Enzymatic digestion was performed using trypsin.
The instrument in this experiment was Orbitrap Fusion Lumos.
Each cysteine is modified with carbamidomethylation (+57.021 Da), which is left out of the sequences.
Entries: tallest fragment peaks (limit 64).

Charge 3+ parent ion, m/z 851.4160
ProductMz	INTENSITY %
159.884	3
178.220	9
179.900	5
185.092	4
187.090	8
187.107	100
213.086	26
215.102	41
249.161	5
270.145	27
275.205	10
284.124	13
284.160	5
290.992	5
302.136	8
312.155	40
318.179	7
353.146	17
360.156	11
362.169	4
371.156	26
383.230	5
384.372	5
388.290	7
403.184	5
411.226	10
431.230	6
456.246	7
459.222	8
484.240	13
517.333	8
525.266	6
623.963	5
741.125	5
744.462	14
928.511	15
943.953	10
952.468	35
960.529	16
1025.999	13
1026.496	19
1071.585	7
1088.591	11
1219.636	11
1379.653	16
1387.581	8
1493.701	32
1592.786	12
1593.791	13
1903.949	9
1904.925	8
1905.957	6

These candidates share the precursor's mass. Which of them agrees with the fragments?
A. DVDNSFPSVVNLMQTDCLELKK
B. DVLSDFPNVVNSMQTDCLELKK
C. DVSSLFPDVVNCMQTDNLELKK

The peptide is DVSSLFPDVVNCMQTDNLELKK (C). Matched b and y ions per candidate: 4 for A, 4 for B and 15 for C.

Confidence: 0.99
Fragment ions:
* 185.09 = PD-CO internal
* 187.11 = a2
* 213.09 = PD internal
* 215.10 = b2
* 275.21 = y2
* 284.12 = b3-H2O
* 302.14 = b3
* 312.16 = PDV internal
* 360.16 = FPD internal
* 371.16 = b4-H2O
* 388.29 = y3
* 411.23 = PDVV internal
* 459.22 = FPDV internal
* 484.24 = b5-H2O
* 517.33 = y4
* 525.27 = PDVVN internal
* 744.46 = y6
* 943.95 = y16-NH3^2
* 952.47 = y16^2
* 960.53 = y8
* 1026.00 = y17^2
* 1026.50 = y17^2 iso1
* 1071.59 = y9-NH3
* 1088.59 = y9
* 1219.64 = y10
* 1379.65 = y11
* 1493.70 = y12
* 1592.79 = y13
* 1593.79 = y13 iso1
* 1903.95 = y16